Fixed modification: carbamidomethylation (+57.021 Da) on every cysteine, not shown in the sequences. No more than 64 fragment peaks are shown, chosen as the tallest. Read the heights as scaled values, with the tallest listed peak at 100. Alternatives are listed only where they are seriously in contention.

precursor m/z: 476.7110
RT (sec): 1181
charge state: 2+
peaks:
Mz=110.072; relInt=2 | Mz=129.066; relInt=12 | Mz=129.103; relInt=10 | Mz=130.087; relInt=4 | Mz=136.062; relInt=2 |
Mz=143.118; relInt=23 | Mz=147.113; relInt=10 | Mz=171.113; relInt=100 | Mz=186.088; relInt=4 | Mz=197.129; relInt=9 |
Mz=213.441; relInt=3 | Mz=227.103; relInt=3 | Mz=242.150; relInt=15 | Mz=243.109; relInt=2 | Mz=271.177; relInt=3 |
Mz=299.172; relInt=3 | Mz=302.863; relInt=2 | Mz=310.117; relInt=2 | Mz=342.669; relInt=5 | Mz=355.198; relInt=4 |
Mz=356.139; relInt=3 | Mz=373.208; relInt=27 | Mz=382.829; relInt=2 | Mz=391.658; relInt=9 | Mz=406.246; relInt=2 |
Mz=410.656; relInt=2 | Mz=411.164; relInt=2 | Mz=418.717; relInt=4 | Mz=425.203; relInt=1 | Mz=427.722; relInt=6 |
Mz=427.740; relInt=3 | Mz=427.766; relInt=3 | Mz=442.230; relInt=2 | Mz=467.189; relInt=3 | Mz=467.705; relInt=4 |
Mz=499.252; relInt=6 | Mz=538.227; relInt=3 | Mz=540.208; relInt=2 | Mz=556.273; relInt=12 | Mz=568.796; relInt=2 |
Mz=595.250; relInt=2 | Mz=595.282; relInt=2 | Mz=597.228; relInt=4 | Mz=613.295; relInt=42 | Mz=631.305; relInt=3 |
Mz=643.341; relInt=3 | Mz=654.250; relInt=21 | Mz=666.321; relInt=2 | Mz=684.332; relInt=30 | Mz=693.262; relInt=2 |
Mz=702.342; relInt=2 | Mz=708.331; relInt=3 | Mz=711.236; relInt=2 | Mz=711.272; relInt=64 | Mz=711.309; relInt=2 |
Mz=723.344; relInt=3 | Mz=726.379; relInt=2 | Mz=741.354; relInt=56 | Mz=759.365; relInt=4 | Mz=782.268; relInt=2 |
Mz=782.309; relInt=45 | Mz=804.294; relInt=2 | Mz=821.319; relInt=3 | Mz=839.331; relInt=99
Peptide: LGAGGGS(+79.97)PEK
Est. probability: 99%
Modified residues: phosphorylation on S7 | Calculated mass: 951.4063 Da | Precursor mass error: +1.2 ppm | Matched intensity: 89% | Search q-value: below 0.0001 | Residues whose order the peaks leave open: P8-E9
Annotation: 129.066 [GA internal]; 129.103 [y1-H2O]; 130.087 [y1-NH3]; 143.118 [a2]; 147.113 [y1]; 171.113 [b2]; 186.088 [GAG internal]; 227.103 [PE internal]; 242.150 [b3]; 243.109 [GAGG internal]; 271.177 [a4]; 299.172 [b4]; 342.669 [y8-H3PO4^2+]; 355.198 [y3-H2O]; 356.139 [y7^2+]; 373.208 [y3]; 391.658 [y8^2+]; 411.164 [y9-H2O^2+]; 427.722 [p-H3PO4^2+]; 442.230 [y4-H3PO4]; 467.705 [p-H2O^2+]; 499.252 [y5-H3PO4]; 540.208 [y4]; 556.273 [y6-H3PO4]; 597.228 [y5]; 613.295 [y7-H3PO4]; 654.250 [y6]; 684.332 [y8-H3PO4]; 693.262 [y7-H2O]; 708.331 [b9-H3PO4]; 711.272 [y7]; 741.354 [y9-H3PO4]; 782.309 [y8]; 821.319 [y9-H2O]; 839.331 [y9]

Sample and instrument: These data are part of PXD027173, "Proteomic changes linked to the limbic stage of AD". The sample was taken from Homo sapiens. Experimental condition: material: brain tissue, entorhinal cortex; clinical group: Alzheimer's disease (Braak stage III-IV); extract: Fe(III)-IMAC phosphopeptide enrichment. The proteins were cleaved with trypsin. Tandem mass spectra were obtained on Q Exactive HF by means of HCD fragmentation.